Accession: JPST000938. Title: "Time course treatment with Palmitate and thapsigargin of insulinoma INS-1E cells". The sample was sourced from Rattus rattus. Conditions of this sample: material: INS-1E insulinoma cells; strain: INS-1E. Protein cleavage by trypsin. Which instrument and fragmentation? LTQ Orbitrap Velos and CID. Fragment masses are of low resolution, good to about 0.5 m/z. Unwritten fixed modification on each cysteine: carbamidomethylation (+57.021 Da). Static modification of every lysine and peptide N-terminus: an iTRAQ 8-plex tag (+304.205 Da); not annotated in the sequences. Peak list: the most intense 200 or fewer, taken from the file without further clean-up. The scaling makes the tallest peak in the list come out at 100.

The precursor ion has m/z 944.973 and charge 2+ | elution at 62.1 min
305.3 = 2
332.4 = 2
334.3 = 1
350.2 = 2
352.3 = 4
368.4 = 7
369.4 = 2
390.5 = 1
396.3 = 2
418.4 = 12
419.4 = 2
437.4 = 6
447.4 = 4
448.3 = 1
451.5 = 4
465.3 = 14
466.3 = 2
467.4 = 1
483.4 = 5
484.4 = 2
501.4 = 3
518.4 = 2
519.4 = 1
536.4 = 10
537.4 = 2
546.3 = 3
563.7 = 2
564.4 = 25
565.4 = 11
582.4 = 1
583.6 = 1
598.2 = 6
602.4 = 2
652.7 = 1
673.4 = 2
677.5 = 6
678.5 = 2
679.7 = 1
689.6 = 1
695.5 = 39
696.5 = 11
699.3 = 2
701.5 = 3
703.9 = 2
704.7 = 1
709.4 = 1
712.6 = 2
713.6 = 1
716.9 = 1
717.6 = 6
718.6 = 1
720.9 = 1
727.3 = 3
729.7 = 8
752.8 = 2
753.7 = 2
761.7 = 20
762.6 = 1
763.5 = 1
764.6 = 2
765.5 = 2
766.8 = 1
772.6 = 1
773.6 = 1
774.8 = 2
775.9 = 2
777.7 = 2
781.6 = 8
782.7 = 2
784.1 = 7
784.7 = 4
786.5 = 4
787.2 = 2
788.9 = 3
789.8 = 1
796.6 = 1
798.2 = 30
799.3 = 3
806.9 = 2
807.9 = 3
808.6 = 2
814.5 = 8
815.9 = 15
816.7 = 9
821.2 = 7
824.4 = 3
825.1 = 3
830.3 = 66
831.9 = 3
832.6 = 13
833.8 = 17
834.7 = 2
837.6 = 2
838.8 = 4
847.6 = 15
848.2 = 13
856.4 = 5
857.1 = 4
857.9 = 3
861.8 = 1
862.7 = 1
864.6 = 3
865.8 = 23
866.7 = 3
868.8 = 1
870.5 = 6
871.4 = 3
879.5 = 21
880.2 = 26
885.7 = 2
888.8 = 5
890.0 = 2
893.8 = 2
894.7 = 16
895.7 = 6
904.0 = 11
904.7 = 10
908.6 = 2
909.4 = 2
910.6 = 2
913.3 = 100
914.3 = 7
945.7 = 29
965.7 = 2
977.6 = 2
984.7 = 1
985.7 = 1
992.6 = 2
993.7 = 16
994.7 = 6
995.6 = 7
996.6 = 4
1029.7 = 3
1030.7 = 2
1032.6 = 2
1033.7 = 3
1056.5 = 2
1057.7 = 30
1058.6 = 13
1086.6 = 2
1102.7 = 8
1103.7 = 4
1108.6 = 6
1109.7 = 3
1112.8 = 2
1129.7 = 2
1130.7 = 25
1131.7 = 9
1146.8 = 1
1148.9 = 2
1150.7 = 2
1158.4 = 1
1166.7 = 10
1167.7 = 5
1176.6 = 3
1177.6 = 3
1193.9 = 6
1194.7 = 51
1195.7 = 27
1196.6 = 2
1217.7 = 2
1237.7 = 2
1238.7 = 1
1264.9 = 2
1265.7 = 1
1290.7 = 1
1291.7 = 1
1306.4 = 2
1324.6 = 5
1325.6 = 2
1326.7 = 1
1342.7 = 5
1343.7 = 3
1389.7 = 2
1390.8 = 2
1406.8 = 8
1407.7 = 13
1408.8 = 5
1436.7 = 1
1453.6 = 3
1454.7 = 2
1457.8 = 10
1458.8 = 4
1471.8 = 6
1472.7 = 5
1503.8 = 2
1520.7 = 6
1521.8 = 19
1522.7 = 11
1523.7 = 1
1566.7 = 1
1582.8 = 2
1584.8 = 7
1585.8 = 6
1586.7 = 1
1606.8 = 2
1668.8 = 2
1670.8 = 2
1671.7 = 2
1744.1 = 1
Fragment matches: 368.4 y3; 483.4 y4; 695.5 y6; 832.6 y7; 995.6 y8; 1108.6 y9; 1324.6 y11; 1471.8 y12; 418.4 b1; 781.6 b4; 894.7 b5; 1057.7 b6; 1194.7 b7; 1406.8 b9; 1521.8 b10; 761.7 b10^2; 830.3 b11^2; 879.5 b12^2; 465.3 y4-H2O; 677.5 y6-H2O; 814.5 y7-H2O; 977.6 y8-H2O; 1176.6 b7-H2O; 1166.7 a7; 369.4 y3 isotope; 419.4 b1 isotope; 466.3 y4-H2O isotope; 484.4 y4 isotope; 678.5 y6-H2O isotope; 696.5 y6 isotope; 782.7 b4 isotope; 895.7 b5 isotope; 996.6 y8 isotope; 1058.6 b6 isotope; 1109.7 y9 isotope; 1195.7 b7 isotope; 1325.6 y11 isotope; 1472.7 y12 isotope; 1522.7 b10 isotope
What it could be:
1. LM[Oxidation]SELYHPDDHVL, 99%
Molecular formula: C77[13C]7H129N20[15N]O26S; Calculated mass: 1887.9344 Da; Matched intensity: 38%; Bonds covered: 10 of 12; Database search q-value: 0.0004; Source protein: Translation initiation factor eIF2B subunit beta (Eif2b2, Q62818); Residues: 339-351; Observed mass: 1887.931 Da; Stretches of unproven order: S3-E4, P8-D9